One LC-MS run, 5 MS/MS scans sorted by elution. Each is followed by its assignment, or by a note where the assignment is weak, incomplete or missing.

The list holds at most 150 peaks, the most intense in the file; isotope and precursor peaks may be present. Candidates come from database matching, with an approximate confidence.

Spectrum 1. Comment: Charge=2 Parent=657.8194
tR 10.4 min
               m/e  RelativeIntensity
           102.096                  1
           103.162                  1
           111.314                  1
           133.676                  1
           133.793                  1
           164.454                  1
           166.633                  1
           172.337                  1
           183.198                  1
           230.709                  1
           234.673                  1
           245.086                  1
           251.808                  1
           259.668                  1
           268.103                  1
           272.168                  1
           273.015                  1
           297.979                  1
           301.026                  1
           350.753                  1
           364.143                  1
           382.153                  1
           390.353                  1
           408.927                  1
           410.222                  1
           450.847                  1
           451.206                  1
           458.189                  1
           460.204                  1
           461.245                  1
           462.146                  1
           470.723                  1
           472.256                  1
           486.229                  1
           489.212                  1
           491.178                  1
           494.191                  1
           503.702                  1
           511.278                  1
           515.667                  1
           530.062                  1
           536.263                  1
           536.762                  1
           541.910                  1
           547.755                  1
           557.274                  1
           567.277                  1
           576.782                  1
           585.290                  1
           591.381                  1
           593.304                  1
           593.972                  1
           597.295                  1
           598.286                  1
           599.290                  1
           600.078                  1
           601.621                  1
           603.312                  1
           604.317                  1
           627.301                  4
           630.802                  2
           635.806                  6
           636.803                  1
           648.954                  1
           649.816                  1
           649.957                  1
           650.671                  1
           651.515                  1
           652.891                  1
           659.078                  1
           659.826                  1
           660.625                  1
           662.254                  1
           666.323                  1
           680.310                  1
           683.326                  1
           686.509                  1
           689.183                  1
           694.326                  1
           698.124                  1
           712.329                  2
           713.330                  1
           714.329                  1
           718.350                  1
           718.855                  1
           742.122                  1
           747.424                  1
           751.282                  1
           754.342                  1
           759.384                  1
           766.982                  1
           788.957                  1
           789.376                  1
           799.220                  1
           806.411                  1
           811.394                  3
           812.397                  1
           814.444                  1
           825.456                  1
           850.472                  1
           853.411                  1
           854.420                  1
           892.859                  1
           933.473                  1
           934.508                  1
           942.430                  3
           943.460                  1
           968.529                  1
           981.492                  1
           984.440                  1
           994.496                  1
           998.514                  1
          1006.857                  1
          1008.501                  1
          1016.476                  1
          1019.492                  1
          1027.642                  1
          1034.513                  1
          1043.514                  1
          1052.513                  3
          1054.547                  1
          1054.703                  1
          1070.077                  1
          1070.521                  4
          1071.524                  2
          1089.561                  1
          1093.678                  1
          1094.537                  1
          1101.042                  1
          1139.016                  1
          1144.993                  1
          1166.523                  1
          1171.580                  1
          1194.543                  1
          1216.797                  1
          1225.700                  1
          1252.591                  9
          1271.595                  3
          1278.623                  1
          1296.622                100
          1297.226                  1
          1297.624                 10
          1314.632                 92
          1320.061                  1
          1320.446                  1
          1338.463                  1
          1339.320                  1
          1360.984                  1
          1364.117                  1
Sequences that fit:
1) (ac)-TTKMVDSKHPE | 0.35
2) something else | 0.65
Marked peaks: 486.229 is b4-H2O, 597.295 is y5, 603.312 is b5, 694.326 is y6-H2O, 712.329 is y6, 713.330 is y6 isotope, 718.350 is b6, 811.394 is y7, 812.397 is y7 isotope, 933.473 is b8, 942.430 is y8, 1052.513 is b9-H2O, 1070.521 is b9, 1071.524 is b9 isotope, 1171.580 is y10, 1314.632 is precursor

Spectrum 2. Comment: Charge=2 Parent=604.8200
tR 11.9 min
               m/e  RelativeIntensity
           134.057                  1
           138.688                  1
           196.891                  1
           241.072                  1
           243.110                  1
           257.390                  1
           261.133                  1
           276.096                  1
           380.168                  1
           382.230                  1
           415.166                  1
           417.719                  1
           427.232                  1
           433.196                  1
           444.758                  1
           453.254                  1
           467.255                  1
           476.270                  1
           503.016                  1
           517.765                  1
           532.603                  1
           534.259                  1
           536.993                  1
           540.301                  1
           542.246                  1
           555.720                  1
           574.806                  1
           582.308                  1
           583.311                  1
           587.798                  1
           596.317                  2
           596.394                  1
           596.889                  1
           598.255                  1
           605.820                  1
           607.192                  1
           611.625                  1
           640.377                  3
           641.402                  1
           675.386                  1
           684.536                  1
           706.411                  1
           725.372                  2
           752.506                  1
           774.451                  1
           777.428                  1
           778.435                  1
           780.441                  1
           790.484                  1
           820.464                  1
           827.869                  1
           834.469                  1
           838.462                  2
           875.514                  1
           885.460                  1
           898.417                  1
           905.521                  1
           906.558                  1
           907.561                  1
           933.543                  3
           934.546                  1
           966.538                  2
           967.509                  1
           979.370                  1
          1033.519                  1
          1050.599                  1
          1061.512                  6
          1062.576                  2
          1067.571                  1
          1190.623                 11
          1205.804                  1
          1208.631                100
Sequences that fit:
1) (ac)-VTQLRHGVQE | 0.40
2) something else | 0.60
Marked peaks: 467.255 is b4-NH3, 596.317 is precursor-NH3++, 640.377 is b5, 725.372 is y6, 777.428 is b6, 778.435 is b6 isotope, 820.464 is y7-H2O, 834.469 is b7, 838.462 is y7, 933.543 is b8, 934.546 is b8 isotope, 966.538 is y8, 1067.571 is y9

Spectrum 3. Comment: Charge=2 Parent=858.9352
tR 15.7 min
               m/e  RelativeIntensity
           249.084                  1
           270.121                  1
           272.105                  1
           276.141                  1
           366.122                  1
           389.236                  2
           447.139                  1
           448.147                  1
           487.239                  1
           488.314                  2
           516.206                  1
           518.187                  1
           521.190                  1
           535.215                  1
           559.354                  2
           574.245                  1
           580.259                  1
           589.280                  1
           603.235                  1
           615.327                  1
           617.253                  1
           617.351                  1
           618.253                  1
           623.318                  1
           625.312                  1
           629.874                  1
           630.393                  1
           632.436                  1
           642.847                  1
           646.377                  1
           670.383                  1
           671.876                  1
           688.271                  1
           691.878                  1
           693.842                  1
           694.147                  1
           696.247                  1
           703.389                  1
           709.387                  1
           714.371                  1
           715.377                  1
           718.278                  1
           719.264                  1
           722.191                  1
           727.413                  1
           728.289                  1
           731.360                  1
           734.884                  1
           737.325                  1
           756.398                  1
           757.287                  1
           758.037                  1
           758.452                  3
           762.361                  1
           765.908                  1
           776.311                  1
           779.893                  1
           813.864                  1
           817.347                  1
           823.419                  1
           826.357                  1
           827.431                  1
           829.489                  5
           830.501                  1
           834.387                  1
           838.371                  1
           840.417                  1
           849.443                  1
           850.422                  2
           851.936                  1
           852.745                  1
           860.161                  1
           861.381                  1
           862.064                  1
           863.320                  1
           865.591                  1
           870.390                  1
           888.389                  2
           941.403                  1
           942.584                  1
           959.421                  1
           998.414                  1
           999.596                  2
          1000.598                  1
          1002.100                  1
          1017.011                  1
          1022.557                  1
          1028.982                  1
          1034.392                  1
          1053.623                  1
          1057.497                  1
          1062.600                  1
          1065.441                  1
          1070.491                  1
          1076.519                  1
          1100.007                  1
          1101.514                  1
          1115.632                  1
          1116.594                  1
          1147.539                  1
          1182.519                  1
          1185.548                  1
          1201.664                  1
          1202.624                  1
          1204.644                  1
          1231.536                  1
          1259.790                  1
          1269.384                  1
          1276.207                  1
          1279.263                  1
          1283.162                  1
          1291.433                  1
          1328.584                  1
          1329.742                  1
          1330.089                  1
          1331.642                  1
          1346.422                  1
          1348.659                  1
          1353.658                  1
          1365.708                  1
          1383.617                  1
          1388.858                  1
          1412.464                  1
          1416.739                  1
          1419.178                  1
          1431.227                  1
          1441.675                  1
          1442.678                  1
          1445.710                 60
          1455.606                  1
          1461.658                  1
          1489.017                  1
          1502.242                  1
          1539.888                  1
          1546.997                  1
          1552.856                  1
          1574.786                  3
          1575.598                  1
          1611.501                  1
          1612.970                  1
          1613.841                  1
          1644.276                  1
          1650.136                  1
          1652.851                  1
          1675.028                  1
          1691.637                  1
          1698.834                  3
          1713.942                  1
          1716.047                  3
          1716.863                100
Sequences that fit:
1) AAEPM(ox)SDGIAQAAVLTR | 0.90
Calculated monoisotopic mass: 1715.8512 Da; Error: +2.7 ppm; Explained intensity: 56%; Bonds covered: 12 of 16; Protein: Large ribosomal subunit protein mL37 (mrpl-37, O18199); Order not fixed by the main ion series: E3-M5, V14-L15, T16-R17
Marked peaks: 488.314 is y4, 516.206 is b5, 559.354 is y5, 603.235 is b6, 630.393 is y6, 714.371 is y14-H2O++, 718.278 is b7, 757.287 is b8-H2O, 758.452 is y7, 823.419 is y16++, 829.489 is y8, 850.422 is precursor-NH3++, 888.389 is b9, 941.403 is b10-H2O, 942.584 is y9, 959.421 is b10, 999.596 is y10, 1000.598 is y10 isotope, 1201.664 is y12, 1331.642 is y13-NH3, 1441.675 is b15, 1442.678 is b15 isotope, 1574.786 is y15, 1716.863 is precursor

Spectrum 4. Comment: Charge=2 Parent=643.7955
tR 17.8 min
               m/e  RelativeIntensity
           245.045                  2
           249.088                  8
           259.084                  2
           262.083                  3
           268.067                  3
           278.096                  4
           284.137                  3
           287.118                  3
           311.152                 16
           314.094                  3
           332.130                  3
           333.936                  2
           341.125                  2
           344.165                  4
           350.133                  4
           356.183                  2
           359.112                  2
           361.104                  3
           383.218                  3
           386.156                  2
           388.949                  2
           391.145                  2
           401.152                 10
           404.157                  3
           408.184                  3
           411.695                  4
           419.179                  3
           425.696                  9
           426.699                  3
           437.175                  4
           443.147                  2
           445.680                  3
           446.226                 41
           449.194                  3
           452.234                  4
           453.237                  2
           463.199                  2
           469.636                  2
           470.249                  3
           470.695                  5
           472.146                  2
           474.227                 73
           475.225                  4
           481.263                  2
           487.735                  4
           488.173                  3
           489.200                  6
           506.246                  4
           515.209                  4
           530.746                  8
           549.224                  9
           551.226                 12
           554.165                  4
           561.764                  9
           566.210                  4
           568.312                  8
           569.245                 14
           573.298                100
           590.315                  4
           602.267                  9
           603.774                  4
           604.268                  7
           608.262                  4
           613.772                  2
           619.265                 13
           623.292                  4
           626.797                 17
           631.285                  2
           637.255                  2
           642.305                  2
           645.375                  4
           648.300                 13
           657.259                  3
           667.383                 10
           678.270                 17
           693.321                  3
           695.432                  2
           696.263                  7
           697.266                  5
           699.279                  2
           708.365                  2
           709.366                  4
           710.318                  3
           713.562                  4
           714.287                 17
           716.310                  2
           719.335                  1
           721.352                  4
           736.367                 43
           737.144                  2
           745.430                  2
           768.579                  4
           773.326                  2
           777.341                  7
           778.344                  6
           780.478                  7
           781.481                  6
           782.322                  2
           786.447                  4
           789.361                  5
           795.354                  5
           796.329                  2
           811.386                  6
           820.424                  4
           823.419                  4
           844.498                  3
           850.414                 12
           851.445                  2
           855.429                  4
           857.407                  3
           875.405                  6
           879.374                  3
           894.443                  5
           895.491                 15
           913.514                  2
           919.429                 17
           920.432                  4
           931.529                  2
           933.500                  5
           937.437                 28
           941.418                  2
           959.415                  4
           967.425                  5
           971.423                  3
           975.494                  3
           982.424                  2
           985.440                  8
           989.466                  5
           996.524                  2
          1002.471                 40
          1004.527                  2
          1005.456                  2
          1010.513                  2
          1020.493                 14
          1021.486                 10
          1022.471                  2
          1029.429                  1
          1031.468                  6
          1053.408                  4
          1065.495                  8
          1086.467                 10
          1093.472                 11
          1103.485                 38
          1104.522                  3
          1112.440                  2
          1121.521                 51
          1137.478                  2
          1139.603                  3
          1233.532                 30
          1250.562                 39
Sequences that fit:
1) (+26)-IGNYVYNSTTE | 0.90
Calculated monoisotopic mass: 1285.5826 Da; Error: -4.8 ppm; Explained intensity: 33%; Bonds covered: 5 of 10; Protein: WD_REPEATS_REGION domain-containing protein (CELE_F02E9.10, A5Z2V7); Order not fixed by the main ion series: I1-Y4, T9-E11
Marked peaks: 419.179 is y4-H2O, 474.227 is b4, 551.226 is y5, 573.298 is b5, 708.365 is a6, 714.287 is y6, 719.335 is b6-NH3, 736.367 is b6, 795.354 is y7-H2O, 796.329 is y7-NH3, 850.414 is b7, 919.429 is b8-H2O, 920.432 is b8-H2O isotope, 937.437 is b8, 1020.493 is b9-H2O, 1121.521 is b10-H2O

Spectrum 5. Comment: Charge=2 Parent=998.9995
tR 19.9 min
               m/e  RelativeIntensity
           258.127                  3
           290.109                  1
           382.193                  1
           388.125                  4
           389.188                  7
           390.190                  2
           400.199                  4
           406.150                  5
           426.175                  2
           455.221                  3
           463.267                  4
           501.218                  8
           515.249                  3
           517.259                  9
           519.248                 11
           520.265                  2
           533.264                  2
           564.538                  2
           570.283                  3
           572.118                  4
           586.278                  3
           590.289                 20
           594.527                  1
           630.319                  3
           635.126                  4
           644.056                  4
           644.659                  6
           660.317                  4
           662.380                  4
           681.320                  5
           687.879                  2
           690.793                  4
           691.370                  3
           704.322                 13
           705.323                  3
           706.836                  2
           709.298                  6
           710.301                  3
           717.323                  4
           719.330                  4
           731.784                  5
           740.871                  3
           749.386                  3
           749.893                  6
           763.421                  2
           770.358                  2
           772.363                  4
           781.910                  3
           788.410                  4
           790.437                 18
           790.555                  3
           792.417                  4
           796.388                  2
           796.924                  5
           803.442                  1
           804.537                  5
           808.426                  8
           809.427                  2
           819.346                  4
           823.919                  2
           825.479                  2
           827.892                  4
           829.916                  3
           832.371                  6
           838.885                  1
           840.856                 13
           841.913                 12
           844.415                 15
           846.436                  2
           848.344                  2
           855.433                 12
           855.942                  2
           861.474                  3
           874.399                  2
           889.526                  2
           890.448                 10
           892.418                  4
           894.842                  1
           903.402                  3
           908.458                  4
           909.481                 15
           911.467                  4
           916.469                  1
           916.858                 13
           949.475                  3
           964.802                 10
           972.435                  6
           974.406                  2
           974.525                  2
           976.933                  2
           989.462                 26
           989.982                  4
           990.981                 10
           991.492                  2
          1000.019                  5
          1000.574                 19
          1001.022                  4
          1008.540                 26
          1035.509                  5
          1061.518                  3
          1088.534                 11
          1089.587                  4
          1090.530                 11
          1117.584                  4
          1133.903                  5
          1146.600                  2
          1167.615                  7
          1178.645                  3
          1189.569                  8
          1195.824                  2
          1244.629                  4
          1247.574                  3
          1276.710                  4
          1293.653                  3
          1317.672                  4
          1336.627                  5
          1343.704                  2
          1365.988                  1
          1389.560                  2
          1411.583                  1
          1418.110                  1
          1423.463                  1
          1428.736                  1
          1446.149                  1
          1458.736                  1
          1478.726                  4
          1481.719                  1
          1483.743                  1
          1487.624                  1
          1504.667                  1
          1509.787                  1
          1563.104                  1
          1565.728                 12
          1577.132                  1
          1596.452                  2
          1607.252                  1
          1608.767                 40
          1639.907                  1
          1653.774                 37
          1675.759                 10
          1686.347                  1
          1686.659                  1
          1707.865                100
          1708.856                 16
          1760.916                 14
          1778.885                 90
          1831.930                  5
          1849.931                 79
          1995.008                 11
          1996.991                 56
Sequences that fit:
1) (+26)-DYTLANDAVVTKYQVAAE | 0.85
2) something else | 0.15
Calculated monoisotopic mass: 1995.9789 Da; Error: +2.8 ppm; Explained intensity: 53%; Bonds covered: 13 of 17; Protein: Peptidase M24 domain-containing protein (CELE_W08E12.7, Q9N5B3); Order not fixed by the main ion series: D1-L4, A8-V9
Marked peaks: 517.259 is y5, 519.248 is b4, 590.289 is b5, 704.322 is b6, 705.323 is b6 isotope, 740.871 is b13++, 796.388 is b14-NH3++, 808.426 is y7, 809.427 is y7 isotope, 819.346 is b7, 909.481 is y8, 916.469 is b17-H2O++, 972.435 is b9-NH3, 989.462 is b9, 989.982 is precursor-H2O++, 1008.540 is y9, 1088.534 is b10, 1089.587 is y10-H2O, 1178.645 is y11, 1189.569 is b11, 1293.653 is y12, 1317.672 is b12, 1478.726 is y14, 1608.767 is b14, 1707.865 is b15, 1708.856 is b15 isotope, 1760.916 is b16-H2O, 1778.885 is b16, 1831.930 is b17-H2O, 1849.931 is b17, 1996.991 is precursor

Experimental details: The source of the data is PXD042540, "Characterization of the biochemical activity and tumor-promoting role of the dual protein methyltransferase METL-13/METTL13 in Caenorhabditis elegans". The sample was sourced from Caenorhabditis elegans. The study tests whether the C. elegans METTL13 ortholog METL-13 methylates elongation factor EEF-1A at the N-terminal G2 and at K55, as the human enzyme does. EEF-1A was enriched from wild-type and metl-13(tm6870) mutant worm extracts, and its methylation was measured by LC-MS/MS. The digestion used Glu-C.